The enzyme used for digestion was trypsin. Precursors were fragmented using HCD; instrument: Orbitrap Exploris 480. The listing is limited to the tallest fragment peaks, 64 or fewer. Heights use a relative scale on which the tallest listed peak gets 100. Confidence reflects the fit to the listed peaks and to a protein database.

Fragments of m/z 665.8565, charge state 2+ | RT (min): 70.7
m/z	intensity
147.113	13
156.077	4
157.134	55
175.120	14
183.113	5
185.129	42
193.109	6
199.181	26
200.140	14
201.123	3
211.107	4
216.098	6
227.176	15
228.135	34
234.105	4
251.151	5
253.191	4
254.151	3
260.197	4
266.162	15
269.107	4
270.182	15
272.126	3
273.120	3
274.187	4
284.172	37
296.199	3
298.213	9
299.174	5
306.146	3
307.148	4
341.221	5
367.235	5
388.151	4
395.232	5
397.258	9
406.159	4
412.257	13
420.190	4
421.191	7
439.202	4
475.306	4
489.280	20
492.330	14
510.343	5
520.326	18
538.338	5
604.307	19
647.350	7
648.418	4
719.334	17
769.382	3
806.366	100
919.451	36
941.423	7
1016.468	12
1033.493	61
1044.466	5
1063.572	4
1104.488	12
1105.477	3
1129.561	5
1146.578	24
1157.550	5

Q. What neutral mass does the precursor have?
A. From (m/z − 1.00728) × 2 we get 1329.698 Da.

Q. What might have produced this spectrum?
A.
* AIINISDN(deam)TNVR, 98%

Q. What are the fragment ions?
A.
mz,ion
806.366,y7
1033.493,y9
157.134,a2
185.129,b2
919.451,y8
228.135,internal-IN
199.181,internal-II-CO
1146.578,y10
489.280,y4
604.307,y5
719.334,y6
227.176,internal-II
200.140,internal-IN-CO
175.120,y1
412.257,b4
1016.468,y9-NH3
298.213,b3
216.098,internal-TN
183.113,internal-IS-H2O
1129.561,y10-NH3
341.221,internal-IIN
395.232,b4-NH3
274.187,y2
201.123,internal-IS

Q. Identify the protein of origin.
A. 30K protein 24 (101735775, H9B457), residues 119 to 130.

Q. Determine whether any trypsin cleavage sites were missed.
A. None were missed.